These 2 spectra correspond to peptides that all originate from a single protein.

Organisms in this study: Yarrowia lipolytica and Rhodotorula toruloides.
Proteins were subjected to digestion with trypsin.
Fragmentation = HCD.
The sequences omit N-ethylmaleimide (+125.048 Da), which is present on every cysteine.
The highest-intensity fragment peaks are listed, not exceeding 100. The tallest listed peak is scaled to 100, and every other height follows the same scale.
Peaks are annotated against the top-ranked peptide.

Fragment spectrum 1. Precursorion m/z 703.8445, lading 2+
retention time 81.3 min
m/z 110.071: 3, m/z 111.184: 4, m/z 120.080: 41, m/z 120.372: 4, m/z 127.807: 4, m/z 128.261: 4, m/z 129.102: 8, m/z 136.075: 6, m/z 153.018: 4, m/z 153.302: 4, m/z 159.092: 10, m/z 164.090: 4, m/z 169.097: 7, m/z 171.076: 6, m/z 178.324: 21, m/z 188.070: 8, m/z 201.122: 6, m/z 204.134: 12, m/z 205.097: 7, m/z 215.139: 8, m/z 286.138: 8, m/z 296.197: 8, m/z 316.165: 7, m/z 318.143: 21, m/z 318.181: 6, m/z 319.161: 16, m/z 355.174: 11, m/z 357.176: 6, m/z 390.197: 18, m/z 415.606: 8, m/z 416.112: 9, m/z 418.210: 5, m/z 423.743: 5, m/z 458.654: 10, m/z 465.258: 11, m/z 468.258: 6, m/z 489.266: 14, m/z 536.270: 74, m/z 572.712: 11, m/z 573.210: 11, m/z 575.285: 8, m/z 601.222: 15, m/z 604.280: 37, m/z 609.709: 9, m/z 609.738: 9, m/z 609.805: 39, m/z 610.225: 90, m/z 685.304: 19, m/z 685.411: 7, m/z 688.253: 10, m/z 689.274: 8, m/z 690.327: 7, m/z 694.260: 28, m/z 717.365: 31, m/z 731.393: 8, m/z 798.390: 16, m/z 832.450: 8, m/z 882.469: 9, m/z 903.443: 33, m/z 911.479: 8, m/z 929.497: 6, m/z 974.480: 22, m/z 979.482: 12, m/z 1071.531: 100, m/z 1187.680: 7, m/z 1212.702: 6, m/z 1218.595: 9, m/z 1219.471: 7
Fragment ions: y5 (604.28), y6 +I (717.37), y7 +W (903.44), y8 +A (974.48), y9 +P (1071.53), y9++ (536.27), y10 +F (1218.60), y10++ (609.81), b6 (690.33), b2-H2O (171.08), b3-H2O (318.14), int. PA (169.10), int. FPA (316.17), int. PAW (355.17), int. PAWI (468.26), immonium F (120.08), immonium W (159.09)
First choice: STFPAWIWEGGR
Assignment confidence: confident

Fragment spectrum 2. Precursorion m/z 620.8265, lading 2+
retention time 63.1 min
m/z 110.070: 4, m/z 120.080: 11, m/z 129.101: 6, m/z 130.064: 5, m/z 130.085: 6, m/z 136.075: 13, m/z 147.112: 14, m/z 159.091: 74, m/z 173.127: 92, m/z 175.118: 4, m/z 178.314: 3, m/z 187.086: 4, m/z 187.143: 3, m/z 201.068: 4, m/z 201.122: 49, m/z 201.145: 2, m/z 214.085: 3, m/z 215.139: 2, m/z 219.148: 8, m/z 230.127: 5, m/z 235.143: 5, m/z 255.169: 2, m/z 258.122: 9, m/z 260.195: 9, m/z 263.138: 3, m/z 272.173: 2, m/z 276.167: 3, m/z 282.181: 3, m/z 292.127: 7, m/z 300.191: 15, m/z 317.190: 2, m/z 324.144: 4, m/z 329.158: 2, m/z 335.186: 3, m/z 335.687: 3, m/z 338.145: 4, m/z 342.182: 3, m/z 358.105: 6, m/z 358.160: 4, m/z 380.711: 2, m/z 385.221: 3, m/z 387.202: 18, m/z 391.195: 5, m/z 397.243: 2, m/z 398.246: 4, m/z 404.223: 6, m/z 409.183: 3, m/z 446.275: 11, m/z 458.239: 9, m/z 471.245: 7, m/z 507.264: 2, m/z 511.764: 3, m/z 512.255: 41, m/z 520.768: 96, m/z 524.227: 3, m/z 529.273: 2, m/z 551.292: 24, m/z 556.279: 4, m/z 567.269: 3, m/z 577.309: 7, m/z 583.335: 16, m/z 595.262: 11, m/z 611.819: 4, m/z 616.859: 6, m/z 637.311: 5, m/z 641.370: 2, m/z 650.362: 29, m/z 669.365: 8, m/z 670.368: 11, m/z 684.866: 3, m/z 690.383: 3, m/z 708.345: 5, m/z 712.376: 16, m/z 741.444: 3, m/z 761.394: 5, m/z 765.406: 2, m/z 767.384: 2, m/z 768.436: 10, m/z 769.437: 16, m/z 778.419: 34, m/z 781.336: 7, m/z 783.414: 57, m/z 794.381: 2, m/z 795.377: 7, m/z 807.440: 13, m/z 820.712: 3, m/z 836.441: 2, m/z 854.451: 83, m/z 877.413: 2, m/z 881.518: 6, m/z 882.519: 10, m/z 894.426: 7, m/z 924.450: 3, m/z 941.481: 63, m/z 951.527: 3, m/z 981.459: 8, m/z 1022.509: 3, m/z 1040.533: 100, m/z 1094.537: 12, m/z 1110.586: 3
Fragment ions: y1 +K (147.11), y2 +L (260.20), y3 +W (446.28), y4 +H (583.34), y5 +E (712.38), y6 +A (783.41), y7 +A (854.45), y8 +W (1040.53), y8++ (520.77), y9++ +L (577.31), b2 +SL (201.12), b3 +W (387.20), b4 +A (458.24), b5 +A (529.27), b7 +EH (795.38), b8 +W (981.46), b9 +L (1094.54), y1-H2O (129.10), y1-NH3 (130.09), y6-H2O (765.41), y7-H2O (836.44), y8-H2O (1022.51), y8-H2O++ (511.76), y8-NH3++ (512.26), a2 (173.13), a7 (767.38), parent-H2O++ (611.82), int. WA-CO (230.13), int. WA (258.12), int. HW (324.14), int. WAA (329.16), int. AEH (338.15), int. AAEH (409.18), int. AEHW (524.23), immonium H (110.07), immonium W (159.09)
First choice: SLWAAEHWLK
Assignment confidence: confident

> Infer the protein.
BY PROTMAP: gi|647394883|emb|CDR36117.1| RHTO0S01e14576g1_1 [Rhodosporidium toruloides] (FGENESH: predicted gene_1.206, A0A0K3C7C5, Rhodotorula toruloides).